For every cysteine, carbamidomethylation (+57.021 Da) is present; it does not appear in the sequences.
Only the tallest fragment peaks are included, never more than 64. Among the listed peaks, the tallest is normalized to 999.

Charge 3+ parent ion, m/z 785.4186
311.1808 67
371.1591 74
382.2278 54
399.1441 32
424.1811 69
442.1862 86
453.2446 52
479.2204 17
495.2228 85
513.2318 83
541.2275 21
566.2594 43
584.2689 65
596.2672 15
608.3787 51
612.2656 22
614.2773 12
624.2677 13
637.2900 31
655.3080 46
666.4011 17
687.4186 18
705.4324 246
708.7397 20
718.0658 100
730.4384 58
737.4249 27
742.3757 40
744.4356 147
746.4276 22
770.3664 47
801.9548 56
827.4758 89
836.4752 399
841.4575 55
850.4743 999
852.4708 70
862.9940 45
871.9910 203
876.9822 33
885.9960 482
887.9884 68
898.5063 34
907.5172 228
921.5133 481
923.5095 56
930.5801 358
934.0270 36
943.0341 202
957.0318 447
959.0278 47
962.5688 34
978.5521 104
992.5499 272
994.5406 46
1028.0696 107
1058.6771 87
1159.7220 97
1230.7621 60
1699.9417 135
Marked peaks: y6 608.3787; y7 705.4324; y9 930.5801; y10 1058.6771; y11 1159.7220; y12 1230.7621; y15++ 744.4356; y16++ 801.9548; y17 1699.9417; y17++ 850.4743; y18++ 885.9960; y19++ 921.5133; y20++ 957.0318; y21++ 992.5499; y22++ 1028.0696; y23+++ 718.0658; b4 371.1591; b6 513.2318; b7 584.2689; b8 655.3080; y18-H2O++ 876.9822; b5-H2O 424.1811; b6-H2O 495.2228; b7-H2O 566.2594; b8-H2O 637.2900; int(PAAAAA) 453.2446; int(PDGAT(fo)A) 541.2275
Candidate peptides: {"DSPAAAAAPDGAT(fo)ATKPKPPPIGPK": 0.75}

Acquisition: organism=Arabidopsis thaliana. Experimental condition: strain: Col-0; time: 2.5 weeks growth; medium: soil, 16 hour photoperiod. Protease used: trypsin. What were the spectra measured on? Q Exactive.